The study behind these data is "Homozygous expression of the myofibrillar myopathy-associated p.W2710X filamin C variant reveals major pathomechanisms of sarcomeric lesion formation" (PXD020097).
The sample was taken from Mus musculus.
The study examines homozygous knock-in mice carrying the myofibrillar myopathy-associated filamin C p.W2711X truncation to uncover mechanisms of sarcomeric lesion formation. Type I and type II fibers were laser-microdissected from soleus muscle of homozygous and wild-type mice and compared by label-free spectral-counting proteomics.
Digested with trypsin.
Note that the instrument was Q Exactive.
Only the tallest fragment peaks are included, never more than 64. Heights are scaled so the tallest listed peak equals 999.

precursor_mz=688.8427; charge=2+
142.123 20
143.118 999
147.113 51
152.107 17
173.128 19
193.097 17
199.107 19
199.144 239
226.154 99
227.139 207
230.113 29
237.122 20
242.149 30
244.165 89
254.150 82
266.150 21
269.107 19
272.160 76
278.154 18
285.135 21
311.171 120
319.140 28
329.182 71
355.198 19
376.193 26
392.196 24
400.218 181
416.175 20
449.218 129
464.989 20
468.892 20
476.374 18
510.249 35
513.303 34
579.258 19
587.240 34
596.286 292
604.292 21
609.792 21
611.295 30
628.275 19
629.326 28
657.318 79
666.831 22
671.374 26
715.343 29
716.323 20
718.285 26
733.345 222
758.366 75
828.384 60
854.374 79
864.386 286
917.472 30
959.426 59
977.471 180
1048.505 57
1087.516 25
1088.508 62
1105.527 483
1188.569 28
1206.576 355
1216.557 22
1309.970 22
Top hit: [Carbamidomethyl]-LTGAIMHFGNMK
Certainty: moderate, 80%
Not ruled out: none found
Assigned peaks:
143.118 a1
147.113 y1
230.113 int TGA
242.149 int GAI
244.165 a2
254.150 b2-H2O
269.107 int MH
272.160 b2
278.154 y2
285.135 int HF
311.171 b3-H2O
319.140 int FGN
329.182 b3
392.196 y3
400.218 b4
416.175 int MHF
449.218 y4
513.303 b5
579.258 y5-NH3
596.286 y5
716.323 y6-NH3
733.345 y6
864.386 y7
977.471 y8
1048.505 y9
1088.508 y10-NH3
1105.527 y10
1188.569 y11-H2O
1206.576 y11